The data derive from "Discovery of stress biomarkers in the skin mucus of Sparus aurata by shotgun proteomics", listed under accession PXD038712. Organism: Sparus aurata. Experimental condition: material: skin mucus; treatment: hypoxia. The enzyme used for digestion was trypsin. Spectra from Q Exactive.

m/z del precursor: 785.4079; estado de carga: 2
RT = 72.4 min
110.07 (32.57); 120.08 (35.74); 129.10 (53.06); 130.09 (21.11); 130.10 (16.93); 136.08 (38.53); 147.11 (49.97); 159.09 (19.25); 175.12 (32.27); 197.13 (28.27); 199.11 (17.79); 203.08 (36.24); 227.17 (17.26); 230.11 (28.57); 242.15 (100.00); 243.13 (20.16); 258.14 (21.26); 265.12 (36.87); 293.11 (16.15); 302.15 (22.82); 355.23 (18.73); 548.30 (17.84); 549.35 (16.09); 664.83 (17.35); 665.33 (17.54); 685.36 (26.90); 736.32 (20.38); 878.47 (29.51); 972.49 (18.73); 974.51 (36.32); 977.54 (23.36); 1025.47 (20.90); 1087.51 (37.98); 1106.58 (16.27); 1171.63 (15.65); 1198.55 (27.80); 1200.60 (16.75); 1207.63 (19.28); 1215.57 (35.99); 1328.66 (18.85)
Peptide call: AGIIQDTWHTATQK [near certain, 99%]
PTMs: none | Molecular formula: C69H108N20O22 | Calculated mass: 1568.7947 Da | Explained intensity: 53% | Protein match: Ribosome binding protein 1a (RRBP1, A0A671YV38) | Protein positions: 343-356 | Measured neutral mass: 1568.801 Da | Stretches of unproven order: A1-I3, T7-W8, T10-Q13
Fragment ions:
110.07: Imm-H
129.10: y1-H2O
130.09: y1-NH3
147.11: y1
159.09: Imm-W
227.17: II internal
230.11: TQ internal
242.15: b3
258.14: y2-NH3
355.23: b4
548.30: y5
664.83: y11 2+
665.33: y11 2+ iso1
685.36: y6
972.49: y8
1087.51: y9
1198.55: y10-NH3
1215.57: y10
1328.66: y11